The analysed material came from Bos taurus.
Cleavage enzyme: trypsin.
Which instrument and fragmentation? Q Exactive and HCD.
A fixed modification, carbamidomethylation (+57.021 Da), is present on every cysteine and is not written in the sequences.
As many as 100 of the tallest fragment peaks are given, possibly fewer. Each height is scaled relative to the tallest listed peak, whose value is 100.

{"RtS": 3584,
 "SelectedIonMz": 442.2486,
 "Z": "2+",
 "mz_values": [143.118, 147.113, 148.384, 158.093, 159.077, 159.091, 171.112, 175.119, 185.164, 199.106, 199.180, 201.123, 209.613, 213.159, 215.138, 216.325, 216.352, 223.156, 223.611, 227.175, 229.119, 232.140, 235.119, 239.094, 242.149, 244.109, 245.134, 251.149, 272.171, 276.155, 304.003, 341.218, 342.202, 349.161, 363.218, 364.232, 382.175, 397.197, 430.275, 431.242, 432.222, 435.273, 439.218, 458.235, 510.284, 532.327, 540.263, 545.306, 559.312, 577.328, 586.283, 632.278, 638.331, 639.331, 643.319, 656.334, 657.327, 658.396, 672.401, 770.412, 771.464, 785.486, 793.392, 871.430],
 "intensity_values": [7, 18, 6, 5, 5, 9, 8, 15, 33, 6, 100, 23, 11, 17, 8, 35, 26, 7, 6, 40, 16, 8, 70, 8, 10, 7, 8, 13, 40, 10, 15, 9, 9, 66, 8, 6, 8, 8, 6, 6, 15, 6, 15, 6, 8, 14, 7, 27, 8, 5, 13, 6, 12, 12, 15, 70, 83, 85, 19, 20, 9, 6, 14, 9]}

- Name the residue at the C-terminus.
  Lysine, written K.

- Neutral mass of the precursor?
  It comes to 882.483 Da, via (m/z − 1.00728) × 2.

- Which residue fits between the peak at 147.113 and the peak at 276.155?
  gap=129.042; residue=glutamate (E); residue mass=129.043

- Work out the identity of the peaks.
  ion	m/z
y1 +K	147.113
y2 +E	276.155
y3 +Y	439.218
y4 +F	586.283
y5 +A	657.327
y6 +L	770.412
b2 +LL	227.175
a2	199.180
int AFY	382.175

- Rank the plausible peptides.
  {"LLAFYEK": "firm"}
Probable second peptide in the scan: IQVLVEPDHFK/3 at m/z 442.25, with b2 242.149, b3 341.218, y3 431.242, y5 643.319, y7 871.430